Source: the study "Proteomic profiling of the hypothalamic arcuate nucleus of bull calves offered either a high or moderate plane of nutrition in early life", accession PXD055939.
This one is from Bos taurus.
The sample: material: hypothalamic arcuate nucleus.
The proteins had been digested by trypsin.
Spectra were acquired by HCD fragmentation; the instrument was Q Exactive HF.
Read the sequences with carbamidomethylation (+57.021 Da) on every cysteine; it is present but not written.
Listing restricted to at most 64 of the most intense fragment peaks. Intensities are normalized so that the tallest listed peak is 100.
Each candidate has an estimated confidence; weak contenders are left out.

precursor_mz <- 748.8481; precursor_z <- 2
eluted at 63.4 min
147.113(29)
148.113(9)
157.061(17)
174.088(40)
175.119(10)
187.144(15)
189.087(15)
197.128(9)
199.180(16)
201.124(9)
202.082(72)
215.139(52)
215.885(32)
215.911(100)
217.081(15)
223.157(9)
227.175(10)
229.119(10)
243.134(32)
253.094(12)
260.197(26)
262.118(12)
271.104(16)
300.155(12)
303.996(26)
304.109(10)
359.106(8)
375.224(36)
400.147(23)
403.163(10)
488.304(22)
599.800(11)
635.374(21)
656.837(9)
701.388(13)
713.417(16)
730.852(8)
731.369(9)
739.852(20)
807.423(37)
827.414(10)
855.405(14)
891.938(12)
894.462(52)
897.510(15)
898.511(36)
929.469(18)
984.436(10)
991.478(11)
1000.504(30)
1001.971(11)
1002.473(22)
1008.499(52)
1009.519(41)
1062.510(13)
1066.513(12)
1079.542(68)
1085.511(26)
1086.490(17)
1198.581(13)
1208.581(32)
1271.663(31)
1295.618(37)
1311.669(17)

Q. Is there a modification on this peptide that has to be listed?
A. No, there is none to report.

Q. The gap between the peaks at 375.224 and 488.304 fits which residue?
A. Subtraction gives 113.080, which matches the residue mass of leucine or isoleucine (L/I) (113.084).

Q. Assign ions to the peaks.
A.
- y1, 147.113
- a2, 174.088
- internal SE-CO, 189.087
- internal LD-CO, 201.124
- b2, 202.082
- internal SE, 217.081
- internal LD, 229.119
- y2, 260.197
- b3-H2O, 271.104
- y3, 375.224
- b4-H2O, 400.147
- y4, 488.304
- y5, 635.374
- y7, 807.423
- y8, 894.462
- y9-NH3, 991.478
- y9, 1008.499
- y10-NH3, 1062.510
- y10, 1079.542
- y11, 1208.581
- y12, 1295.618

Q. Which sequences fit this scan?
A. NSSEANSGDFLDLK
Confidence: secure, 99%
Not ruled out: none

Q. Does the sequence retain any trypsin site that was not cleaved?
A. Count: 0.